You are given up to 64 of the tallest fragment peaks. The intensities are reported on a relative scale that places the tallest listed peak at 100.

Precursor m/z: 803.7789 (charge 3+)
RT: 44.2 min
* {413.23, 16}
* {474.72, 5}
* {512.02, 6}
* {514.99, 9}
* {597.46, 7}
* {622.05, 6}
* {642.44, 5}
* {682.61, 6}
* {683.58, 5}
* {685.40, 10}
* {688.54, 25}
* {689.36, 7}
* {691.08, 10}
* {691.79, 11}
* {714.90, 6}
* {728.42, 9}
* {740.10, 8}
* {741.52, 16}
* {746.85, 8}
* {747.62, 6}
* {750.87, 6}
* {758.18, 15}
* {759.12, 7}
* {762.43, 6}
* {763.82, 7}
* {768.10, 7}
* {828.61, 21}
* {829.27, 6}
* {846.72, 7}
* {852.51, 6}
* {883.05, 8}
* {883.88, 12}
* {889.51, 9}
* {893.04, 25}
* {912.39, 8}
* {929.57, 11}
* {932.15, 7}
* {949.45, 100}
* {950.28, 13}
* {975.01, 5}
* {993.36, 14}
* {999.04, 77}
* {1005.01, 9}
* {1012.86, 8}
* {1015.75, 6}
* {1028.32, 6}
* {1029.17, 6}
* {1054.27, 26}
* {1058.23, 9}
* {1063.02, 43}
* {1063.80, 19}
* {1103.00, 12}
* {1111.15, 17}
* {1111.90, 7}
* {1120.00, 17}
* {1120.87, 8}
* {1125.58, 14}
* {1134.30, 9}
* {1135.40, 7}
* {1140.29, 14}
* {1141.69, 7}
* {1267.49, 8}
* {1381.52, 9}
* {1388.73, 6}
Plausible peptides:
1. [Carbamidomethyl]-LNQVLEEEQKLVQLGQAEKR (likely)
Measured neutral mass: 2408.315 Da
Identified fragments: 688.54 -> y6 | 929.57 -> y8 | 514.99 -> y9 2+ | 1141.69 -> y10 | 828.61 -> y14 2+ | 893.04 -> y15 2+ | 949.45 -> y16 2+ | 999.04 -> y17 2+ | 1063.02 -> y18 2+ | 1120.00 -> y19 2+ | 413.23 -> b3 | 691.79 -> b11 2+ | 1111.15 -> y19-H2O 2+ | 852.51 -> b14-H2O 2+ | 1054.27 -> b18 2+ or y18-H2O 2+ | 689.36 -> y6 13C

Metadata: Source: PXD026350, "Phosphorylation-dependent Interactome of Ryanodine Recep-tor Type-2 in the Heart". Biological source: Mus musculus. Cleavage enzyme: trypsin. These are CID spectra acquired on LTQ Orbitrap Discovery. MS2 resolution: low (0.5 m/z tolerance).